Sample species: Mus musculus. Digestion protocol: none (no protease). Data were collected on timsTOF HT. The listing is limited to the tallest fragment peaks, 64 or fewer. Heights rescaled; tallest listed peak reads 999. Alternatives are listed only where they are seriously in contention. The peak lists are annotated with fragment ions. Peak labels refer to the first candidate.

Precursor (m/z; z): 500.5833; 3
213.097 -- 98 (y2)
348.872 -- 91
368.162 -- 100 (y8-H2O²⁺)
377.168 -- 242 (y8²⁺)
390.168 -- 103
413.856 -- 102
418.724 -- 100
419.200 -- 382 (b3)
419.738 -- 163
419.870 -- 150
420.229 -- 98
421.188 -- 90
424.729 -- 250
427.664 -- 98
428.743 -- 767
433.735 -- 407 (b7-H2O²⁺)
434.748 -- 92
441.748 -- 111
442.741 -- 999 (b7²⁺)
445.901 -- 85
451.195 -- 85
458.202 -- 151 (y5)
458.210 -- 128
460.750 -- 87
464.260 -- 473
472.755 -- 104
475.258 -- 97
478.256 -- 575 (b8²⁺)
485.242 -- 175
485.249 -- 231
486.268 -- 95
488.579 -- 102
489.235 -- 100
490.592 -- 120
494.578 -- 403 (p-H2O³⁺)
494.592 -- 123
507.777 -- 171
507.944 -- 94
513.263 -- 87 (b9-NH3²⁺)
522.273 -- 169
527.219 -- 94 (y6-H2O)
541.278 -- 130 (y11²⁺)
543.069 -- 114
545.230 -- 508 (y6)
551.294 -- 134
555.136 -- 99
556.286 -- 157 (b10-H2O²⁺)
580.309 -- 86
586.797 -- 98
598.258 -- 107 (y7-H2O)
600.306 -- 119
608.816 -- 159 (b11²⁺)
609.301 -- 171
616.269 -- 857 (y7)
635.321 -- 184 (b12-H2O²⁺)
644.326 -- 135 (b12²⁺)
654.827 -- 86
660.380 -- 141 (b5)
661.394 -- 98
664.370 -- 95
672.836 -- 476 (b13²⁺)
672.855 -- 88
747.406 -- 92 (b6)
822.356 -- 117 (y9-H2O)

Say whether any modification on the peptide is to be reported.
None to report.

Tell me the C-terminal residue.
H, histidine.

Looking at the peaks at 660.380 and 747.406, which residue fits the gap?
The gap amounts to 87.026; the matching residue is serine (S) at residue mass 87.032.

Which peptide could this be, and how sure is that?
RFDKLSHASSSAGH, 99%

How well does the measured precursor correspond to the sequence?
Theory gives m/z 500.5832; the error is then +0.3 ppm.